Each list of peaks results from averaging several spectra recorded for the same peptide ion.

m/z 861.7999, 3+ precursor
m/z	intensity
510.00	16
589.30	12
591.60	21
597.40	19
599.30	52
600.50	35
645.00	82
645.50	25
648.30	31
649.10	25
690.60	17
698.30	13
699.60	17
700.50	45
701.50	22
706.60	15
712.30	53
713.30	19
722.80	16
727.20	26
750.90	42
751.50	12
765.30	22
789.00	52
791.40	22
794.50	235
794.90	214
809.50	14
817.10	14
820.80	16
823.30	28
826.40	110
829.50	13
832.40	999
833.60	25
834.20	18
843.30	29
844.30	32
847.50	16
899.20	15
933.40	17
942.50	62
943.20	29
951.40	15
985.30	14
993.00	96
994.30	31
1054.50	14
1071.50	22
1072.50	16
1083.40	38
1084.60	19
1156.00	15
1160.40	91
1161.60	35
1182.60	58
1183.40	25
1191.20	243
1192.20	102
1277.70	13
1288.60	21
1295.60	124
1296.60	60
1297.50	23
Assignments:
* 832.40 = b24+++
* 1191.20 = b23++ or y23++
* 1295.60 = b13
* 993.00 = b19++
* 1160.40 = y11
* 645.00 = y12++
* 1296.60 = b13 isotope
* 712.30 = b14++
* 599.30 = y6
* 750.90 = y14++
* 1083.40 = b11
* 1161.60 = y11 isotope
* 648.30 = b13++
* 1288.60 = y12
* 1084.60 = b11 isotope
Best match: MAPALLTGNTIVIKPSEFTPNNAIA (highly likely)
Intensity explained: 54%

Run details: Origin (species): Escherichia coli. These are CID spectra. MS2 resolution: low (0.5 m/z tolerance).